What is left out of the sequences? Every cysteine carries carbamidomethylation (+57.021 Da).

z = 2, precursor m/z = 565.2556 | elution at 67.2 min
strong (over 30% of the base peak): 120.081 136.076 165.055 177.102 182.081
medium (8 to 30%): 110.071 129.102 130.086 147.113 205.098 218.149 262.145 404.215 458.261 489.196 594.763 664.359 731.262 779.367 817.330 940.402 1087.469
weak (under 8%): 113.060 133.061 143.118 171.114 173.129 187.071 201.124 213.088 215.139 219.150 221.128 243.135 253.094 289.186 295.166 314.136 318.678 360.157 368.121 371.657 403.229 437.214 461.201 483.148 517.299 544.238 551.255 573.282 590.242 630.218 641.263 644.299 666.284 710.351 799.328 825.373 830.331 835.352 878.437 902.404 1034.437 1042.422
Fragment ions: Imm-F at 120.081 | Imm-Y at 136.076 | a2+ at 171.114 | y1+ at 182.081 | y2+ at 295.166 | b3+ at 314.136 | internal-PDF at 360.157 | b4+ at 461.201 | internal-PDFE at 489.196 | b5+ at 590.242 | b8-H2O+ at 817.330 | b8+ at 835.352
Proposed sequence: TPDFESTGLY - 75%
Neutral mass: 1128.497 Da

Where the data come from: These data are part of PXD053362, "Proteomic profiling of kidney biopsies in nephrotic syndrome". The sample comes from Homo sapiens. Recorded for this sample: material: laser-microdissected kidney biopsy tissue (FFPE); clinical group: idiopathic nephrotic syndrome. The proteins were cleaved with trypsin. Acquired on Orbitrap Exploris 480 with HCD.